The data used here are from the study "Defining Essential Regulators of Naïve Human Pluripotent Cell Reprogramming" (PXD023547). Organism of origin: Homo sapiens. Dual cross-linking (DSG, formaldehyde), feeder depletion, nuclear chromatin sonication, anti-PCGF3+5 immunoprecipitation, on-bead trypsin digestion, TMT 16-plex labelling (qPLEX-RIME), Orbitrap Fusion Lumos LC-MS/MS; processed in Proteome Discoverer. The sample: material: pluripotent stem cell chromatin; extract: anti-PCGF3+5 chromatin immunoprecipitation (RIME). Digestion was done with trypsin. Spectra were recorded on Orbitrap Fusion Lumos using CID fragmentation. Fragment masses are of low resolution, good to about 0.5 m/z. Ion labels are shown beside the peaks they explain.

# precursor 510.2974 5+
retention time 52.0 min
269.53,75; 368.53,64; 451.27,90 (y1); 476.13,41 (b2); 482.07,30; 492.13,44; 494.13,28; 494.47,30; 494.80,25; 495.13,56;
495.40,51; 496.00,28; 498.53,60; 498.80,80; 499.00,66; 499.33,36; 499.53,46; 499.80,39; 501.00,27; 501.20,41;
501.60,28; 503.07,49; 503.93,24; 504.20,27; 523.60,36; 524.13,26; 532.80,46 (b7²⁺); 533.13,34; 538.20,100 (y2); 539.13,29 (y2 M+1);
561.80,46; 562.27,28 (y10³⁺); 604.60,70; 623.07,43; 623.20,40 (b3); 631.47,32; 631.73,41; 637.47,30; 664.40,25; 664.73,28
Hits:
#1 [TMTpro]-NGFIQSLK[TMTpro]DDPSVSK[TMTpro] - 99%
Molecular formula: C95[13C]21H190N22[15N]6O34
Precursor mass error: -0.8 ppm
Share of listed intensity explained: 22%
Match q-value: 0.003
Organism: Staphylococcus aureus
Observed mass: 2546.451 Da
Residues whose order the peaks leave open: N1-G2, I4-Q5, S6-L7, K8-V13